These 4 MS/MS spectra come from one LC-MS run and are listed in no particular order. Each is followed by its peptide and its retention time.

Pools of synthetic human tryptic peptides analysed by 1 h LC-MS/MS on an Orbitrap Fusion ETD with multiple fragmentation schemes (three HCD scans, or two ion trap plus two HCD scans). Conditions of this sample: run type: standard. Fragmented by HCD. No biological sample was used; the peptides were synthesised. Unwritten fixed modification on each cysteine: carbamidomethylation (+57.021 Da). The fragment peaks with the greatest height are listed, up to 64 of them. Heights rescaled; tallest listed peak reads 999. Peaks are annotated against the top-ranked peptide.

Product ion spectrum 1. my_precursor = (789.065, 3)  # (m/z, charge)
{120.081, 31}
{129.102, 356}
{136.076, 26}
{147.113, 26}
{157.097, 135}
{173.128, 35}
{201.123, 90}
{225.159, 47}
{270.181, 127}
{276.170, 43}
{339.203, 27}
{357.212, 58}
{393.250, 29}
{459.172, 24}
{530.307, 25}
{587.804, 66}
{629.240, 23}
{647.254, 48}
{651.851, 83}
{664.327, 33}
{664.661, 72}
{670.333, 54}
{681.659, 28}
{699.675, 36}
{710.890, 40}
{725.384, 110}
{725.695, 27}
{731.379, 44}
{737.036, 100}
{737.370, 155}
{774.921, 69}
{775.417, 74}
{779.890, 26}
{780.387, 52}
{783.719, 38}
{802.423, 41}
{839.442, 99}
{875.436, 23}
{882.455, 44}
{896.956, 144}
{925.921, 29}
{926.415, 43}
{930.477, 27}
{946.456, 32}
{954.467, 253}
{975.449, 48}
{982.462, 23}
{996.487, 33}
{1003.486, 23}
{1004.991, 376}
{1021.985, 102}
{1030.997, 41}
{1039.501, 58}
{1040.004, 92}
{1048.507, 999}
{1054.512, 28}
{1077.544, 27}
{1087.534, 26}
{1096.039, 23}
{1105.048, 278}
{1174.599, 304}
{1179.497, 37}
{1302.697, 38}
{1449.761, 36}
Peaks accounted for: 147.113 [y1 +K], 393.250 [y3 +FV], 530.307 [y4 +H], 731.379 [y6 +NS], 802.423 [y7 +A], 930.477 [y8 +Q], 1077.544 [y9 +F], 1174.599 [y10 +P], 587.804 [y10^2], 1302.697 [y11 +K], 651.851 [y11^2], 1449.761 [y12 +F], 725.384 [y12^2], 774.921 [y13^2 +V], 839.442 [y14^2 +E], 896.956 [y15^2 +D], 954.467 [y16^2 +D], 1004.991 [y17^2 +T], 1048.507 [y18^2 +S], 1105.048 [y19^2 +I], 737.036 [y19^3], 157.097 [b2 +GV], 270.181 [b3 +I], 357.212 [b4 +S], 1039.501 [y18-H2O^2], 1096.039 [y19-H2O^2], 339.203 [b4-H2O], 129.102 [a2], 173.128 [int. IS-CO], 201.123 [int. IS], 276.170 [int. FK], 459.172 [int. DDEV], 120.081 [immonium F], 737.370 [y19^3 iso1], 775.417 [y13^2 iso1], 1040.004 [y18-H2O^2 iso1]
Interpretation: GVISTDDEVFKPFQANSHFVK
Reliability: high, 99%
RT: 40.5 min

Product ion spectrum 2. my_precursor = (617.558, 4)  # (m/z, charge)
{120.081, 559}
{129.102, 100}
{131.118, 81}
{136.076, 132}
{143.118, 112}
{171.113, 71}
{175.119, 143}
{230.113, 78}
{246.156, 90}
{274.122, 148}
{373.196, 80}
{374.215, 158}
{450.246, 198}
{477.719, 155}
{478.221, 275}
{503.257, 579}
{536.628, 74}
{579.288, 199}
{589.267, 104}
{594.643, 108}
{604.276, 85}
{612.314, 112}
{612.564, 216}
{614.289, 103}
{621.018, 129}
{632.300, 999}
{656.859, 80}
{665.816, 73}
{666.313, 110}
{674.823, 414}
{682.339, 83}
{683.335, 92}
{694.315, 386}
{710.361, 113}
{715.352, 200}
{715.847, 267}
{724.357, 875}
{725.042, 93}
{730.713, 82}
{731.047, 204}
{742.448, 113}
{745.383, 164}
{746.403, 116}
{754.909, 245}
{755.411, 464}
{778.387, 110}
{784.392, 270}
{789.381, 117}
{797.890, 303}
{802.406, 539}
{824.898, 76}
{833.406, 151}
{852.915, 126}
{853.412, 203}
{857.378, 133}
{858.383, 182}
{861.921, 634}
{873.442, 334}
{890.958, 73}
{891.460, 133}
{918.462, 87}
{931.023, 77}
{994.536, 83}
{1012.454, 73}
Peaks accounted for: 175.119 [y1 +R], 246.156 [y2 +A], 374.215 [y3 +Q], 503.257 [y4 +E], 632.300 [y5 +E], 745.383 [y6 +L], 373.196 [y6^2], 802.406 [y7 +G], 873.442 [y8 +A], 230.113 [b2 +QT], 674.823 [b11^2], 724.357 [b12^2 +V], 797.890 [b13^2 +F], 833.406 [b14^2 +A], 861.921 [b15^2 +G], 918.462 [b16^2 +L], 614.289 [y5-H2O], 784.392 [y7-H2O], 665.816 [b11-H2O^2], 715.352 [b12-H2O^2], 715.847 [b12-NH3^2], 789.381 [b13-NH3^2], 824.898 [b14-NH3^2], 852.915 [b15-H2O^2], 853.412 [b15-NH3^2], 143.118 [int. GL-CO], 171.113 [int. GL], 120.081 [immonium F], 666.313 [b11-H2O^2 iso1]
Interpretation: QTNPNKVHWDQVFAGLEEQAR
Reliability: high, 99%
Probably mixed in: LCLAHSPPVKSFLGPYDEFQR/4 at m/z 616.06, with 274.122 [b2], 450.246 [y3], 579.288 [y4], 682.339 [b6], 694.315 [y5], 857.378 [y6]
RT: 42.3 min

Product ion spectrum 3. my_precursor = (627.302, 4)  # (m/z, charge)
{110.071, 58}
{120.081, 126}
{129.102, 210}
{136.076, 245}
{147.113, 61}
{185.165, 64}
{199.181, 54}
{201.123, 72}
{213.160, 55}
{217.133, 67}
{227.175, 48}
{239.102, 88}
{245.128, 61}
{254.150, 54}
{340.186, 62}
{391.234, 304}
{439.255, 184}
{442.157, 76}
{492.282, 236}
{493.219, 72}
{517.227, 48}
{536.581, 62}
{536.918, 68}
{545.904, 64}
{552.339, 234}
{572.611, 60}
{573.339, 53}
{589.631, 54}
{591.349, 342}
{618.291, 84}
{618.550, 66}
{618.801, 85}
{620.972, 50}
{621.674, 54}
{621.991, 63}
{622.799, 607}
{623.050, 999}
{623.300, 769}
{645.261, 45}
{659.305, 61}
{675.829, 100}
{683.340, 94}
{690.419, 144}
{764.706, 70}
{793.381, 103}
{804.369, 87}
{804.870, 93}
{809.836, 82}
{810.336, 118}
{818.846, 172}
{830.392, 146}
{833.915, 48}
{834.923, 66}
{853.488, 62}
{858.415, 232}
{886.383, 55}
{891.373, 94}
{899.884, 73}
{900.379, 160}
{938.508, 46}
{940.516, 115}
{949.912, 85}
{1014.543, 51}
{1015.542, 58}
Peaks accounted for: 147.113 [y1 +K], 391.234 [y3 +PF], 492.282 [y4 +T], 591.349 [y5 +V], 690.419 [y6 +V], 853.488 [y7 +Y], 940.516 [y8 +S], 858.415 [y14^2], 572.611 [y14^3], 683.340 [y17^3 +FGK], 793.381 [y20^3 +SNE], 129.102 [y1-H2O], 573.339 [y5-H2O], 442.157 [b4-NH3], 645.261 [b6-H2O], 659.305 [b11-H2O^2], 818.846 [b14-NH3^2], 899.884 [b15-H2O^2], 900.379 [b15-NH3^2], 949.912 [b16-NH3^2], 622.799 [p-H2O^4], 623.050 [p-NH3^4], 201.123 [int. VT], 217.133 [int. PF-CO], 245.128 [int. PF], 110.071 [immonium H], 120.081 [immonium F], 136.076 [immonium Y], 623.300 [p-NH3^4 iso1]
Interpretation: QSNEFGKPFYHCASYVVTPFK
Reliability: high, 99%
RT: 38.7 min

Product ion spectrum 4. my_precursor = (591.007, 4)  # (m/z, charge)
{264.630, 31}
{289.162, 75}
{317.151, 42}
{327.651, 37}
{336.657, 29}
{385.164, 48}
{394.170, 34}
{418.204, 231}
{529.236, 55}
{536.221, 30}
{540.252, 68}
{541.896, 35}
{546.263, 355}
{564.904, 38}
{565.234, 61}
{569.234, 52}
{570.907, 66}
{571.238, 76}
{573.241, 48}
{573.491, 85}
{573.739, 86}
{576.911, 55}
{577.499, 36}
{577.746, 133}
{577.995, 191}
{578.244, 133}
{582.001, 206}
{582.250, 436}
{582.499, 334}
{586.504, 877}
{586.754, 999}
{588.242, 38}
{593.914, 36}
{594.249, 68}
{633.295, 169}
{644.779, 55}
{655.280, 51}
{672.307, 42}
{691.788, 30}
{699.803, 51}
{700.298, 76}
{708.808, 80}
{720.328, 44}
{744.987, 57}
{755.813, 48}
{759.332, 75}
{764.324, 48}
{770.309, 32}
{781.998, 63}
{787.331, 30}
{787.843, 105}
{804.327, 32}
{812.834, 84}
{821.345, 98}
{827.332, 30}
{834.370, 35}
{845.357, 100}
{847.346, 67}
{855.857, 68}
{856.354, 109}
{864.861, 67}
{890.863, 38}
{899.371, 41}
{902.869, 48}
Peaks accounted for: 289.162 [y2 +NR], 418.204 [y3 +E], 546.263 [y4 +Q], 633.295 [y5 +S], 317.151 [y5^2], 720.328 [y6 +S], 834.370 [y7 +N], 594.249 [y10^2 +HSE], 644.779 [y11^2 +T], 708.808 [y12^2 +Q], 759.332 [y13^2 +T], 787.843 [y14^2 +G], 845.357 [y15^2 +D], 902.869 [y16^2 +D], 744.987 [y20^3], 672.307 [b6], 336.657 [b6^2], 787.331 [b7 +D], 394.170 [b7^2], 699.803 [b13^2], 764.324 [b14^2 +E], 821.345 [b15^2 +N], 864.861 [b16^2 +S], 576.911 [b16^3], 529.236 [y4-NH3], 264.630 [y4-H2O^2], 700.298 [y12-NH3^2], 540.252 [b5-NH3], 655.280 [b6-NH3], 327.651 [b6-H2O^2], 770.309 [b7-NH3], 385.164 [b7-H2O^2], 827.332 [b8-NH3], 755.813 [b14-NH3^2], 812.834 [b15-NH3^2], 855.857 [b16-H2O^2], 856.354 [b16-NH3^2], 899.371 [b17-H2O^2], 586.504 [p-H2O^4], 586.754 [p-NH3^4]
Interpretation: QNRSADDGTQTHSENSSQENR
Reliability: high, 99%
RT: 8.9 min